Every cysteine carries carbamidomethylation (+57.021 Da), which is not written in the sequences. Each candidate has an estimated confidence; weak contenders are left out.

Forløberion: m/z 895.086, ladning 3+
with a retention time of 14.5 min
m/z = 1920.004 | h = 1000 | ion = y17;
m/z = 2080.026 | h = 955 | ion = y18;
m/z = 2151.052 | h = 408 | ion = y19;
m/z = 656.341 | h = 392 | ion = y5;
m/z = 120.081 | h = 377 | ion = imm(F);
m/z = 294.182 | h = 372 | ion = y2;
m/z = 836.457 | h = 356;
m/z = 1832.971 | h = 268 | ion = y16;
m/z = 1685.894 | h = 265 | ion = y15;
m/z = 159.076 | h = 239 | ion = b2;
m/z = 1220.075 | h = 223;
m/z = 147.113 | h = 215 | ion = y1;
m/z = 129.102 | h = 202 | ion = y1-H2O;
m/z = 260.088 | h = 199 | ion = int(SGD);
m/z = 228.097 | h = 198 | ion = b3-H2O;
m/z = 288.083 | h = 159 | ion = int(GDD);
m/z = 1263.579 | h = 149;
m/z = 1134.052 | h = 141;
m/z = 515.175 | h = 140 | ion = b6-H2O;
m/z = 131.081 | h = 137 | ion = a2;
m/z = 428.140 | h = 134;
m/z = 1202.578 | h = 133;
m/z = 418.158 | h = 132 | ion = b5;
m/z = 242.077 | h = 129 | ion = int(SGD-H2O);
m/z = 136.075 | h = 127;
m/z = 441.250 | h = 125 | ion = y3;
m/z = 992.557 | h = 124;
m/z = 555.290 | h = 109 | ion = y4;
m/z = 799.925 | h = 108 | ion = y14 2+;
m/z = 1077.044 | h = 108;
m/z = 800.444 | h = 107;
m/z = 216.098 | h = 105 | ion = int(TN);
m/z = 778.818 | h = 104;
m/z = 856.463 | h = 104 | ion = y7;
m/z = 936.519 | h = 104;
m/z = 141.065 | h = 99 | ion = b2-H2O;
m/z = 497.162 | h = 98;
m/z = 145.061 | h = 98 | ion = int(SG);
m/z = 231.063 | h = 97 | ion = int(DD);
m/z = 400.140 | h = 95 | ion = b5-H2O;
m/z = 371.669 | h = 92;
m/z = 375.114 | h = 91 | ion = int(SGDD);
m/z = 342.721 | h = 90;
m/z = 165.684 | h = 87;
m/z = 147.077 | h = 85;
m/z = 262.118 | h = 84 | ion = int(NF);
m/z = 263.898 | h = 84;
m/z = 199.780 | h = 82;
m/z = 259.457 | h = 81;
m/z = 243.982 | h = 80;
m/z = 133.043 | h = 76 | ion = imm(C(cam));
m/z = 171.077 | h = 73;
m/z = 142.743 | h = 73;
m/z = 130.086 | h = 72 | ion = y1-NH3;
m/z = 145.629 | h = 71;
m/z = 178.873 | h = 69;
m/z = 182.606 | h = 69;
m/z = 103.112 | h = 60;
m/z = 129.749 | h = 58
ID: ASSGDDACSFSGFRPATLTVTNFFK
Match confidence: near certain, 99%
PTMs: only the fixed ones; Elemental formula: C118H175N31O39S; Theoretical neutral mass: 2682.2384 Da; Intensity explained: 70%; Backbone bonds with an ion: 14 of 24; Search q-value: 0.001; Observed mass: 2682.236 Da; Order not fixed by the main ion series: A1-S2, S3-D5, G12-L18, T19-V20

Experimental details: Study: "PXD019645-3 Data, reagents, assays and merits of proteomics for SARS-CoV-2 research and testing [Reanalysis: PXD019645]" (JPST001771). Sample conditions: material: cells. Protease used: trypsin. The experiment used Orbitrap Fusion Lumos as its mass spectrometer.